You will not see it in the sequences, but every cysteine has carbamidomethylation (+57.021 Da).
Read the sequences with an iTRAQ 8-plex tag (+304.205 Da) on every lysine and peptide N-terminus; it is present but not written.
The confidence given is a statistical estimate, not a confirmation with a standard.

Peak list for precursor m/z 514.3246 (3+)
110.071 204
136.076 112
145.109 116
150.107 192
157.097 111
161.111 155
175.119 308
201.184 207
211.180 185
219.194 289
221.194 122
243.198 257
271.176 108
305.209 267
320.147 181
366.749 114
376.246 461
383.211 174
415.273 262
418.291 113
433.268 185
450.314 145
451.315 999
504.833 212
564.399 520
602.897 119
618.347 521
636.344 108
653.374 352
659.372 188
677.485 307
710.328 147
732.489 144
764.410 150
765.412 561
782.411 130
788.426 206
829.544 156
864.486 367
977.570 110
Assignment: QGQFVLLK
Chance of being right: 0.99
Could also be: none
Mods: only the fixed ones
Molecular formula: C58[13C]14H121N17[15N]2O17
Monoisotopic mass: 1539.9598 Da
Matched intensity: 40%
Backbone bonds with an ion: 6 of 7
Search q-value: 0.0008
Protein's organism: Phaeodactylum tricornutum
Measured neutral mass: 1539.952 Da
Order not shown by the fragments: G2-Q3
Assigned peaks: intact tag at 305.209, b1 at 433.268, y1 at 451.315, y2 at 564.399, b3 at 618.347, y3 at 677.485, b4 at 765.412, b5 at 864.486, b6 at 977.570

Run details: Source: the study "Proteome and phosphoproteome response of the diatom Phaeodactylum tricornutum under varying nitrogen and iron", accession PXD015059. Material from Phaeodactylum tricornutum was analysed. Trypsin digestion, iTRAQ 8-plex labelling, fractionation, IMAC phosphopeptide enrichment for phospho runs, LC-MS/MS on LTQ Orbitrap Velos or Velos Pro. The sample: material: cells. Peptides were produced with trypsin as the protease. Instrument = LTQ Orbitrap Velos.